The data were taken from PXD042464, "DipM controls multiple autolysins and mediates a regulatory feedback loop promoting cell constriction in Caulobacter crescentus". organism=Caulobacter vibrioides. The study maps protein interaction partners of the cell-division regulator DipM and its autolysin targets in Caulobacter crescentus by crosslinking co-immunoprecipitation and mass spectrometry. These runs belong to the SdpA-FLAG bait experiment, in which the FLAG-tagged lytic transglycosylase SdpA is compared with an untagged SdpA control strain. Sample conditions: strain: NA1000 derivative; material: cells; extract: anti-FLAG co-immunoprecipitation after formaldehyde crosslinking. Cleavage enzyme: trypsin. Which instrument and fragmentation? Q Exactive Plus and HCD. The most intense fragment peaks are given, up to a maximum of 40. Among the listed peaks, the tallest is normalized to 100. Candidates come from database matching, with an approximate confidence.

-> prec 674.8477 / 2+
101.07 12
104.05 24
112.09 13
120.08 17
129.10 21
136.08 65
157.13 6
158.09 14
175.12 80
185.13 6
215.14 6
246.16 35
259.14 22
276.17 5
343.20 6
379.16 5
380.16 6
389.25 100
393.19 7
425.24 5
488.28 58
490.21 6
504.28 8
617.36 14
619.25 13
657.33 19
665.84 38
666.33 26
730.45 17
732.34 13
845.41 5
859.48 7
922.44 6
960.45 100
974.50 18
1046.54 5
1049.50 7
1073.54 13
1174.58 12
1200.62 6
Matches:
* MSRDELIDLTR (high)
Elemental formula: C55H97N17O20S
Calculated monoisotopic mass: 1347.6816 Da
Precursor error: -0.6 ppm
Bond coverage: 8 of 10
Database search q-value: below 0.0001
Source protein: Lumazine-binding domain protein (CCNA_00889, A0A0H3C5U5)
Location: 74-84
Taxon: Caulobacter vibrioides
Order not fixed by the main ion series: M1-R3
Fragment assignments:
- 175.12: y1
- 276.17: y2
- 389.25: y3
- 504.28: y4
- 617.36: y5
- 730.45: y6
- 859.48: y7
- 974.50: y8
- 490.21: b4
- 619.25: b5
- 732.34: b6
- 845.41: b7
- 960.45: b8
- 1073.54: b9
- 1174.58: b10
- 158.09: y1-17
- 259.14: y2-17
- 1200.62: y10-17
- 665.84: parent-18(2+)
- 666.33: parent-17(2+)
- 215.14: LT internal
- 104.05: Imm-M
- 112.09: Imm-R-17